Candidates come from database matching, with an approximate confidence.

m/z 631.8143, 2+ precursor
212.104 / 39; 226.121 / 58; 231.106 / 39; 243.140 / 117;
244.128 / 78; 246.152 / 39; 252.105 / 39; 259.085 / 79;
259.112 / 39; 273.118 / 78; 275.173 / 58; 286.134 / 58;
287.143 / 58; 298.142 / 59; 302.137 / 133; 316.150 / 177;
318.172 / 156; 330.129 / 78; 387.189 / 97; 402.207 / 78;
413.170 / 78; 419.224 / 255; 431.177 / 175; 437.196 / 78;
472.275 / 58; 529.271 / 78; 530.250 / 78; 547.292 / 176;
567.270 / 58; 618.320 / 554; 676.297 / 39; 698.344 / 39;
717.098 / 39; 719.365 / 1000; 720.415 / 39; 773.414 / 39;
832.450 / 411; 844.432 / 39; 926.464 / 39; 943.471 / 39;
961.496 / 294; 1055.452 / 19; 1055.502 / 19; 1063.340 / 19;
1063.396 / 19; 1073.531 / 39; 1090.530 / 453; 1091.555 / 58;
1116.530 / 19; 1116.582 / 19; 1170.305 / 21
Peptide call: TAEEITAQTGNK, near certain, 99%
Modified residues: none | Theoretical neutral mass: 1261.6150 Da | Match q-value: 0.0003
Fragment ions:
- y2-NH3, 244.128
- int TGN, 273.118
- b3, 302.137
- y3, 318.172
- int AEE, 330.129
- b4-H2O, 413.170
- y4, 419.224
- b4, 431.177
- y5-H2O, 529.271
- y5-NH3, 530.250
- y5, 547.292
- y6, 618.320
- b7-H2O, 698.344
- y7, 719.365
- y8, 832.450
- y9-H2O, 943.471
- y9, 961.496
- y10-NH3, 1073.531
- y10, 1090.530
- b11, 1116.530

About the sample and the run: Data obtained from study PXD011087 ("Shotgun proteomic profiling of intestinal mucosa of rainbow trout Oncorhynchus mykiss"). Sample species: Oncorhynchus mykiss. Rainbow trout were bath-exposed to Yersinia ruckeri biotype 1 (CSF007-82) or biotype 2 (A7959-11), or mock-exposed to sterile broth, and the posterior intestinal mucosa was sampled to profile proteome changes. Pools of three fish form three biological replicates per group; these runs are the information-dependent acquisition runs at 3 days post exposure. Experimental condition: material: posterior intestinal mucosa; treatment: Yersinia ruckeri biotype 2 (A7959-11) bath exposure; time: 3 days post exposure; extract: FASP tryptic digest. Proteolysis: trypsin. Mass spectrometer used: TripleTOF 5600.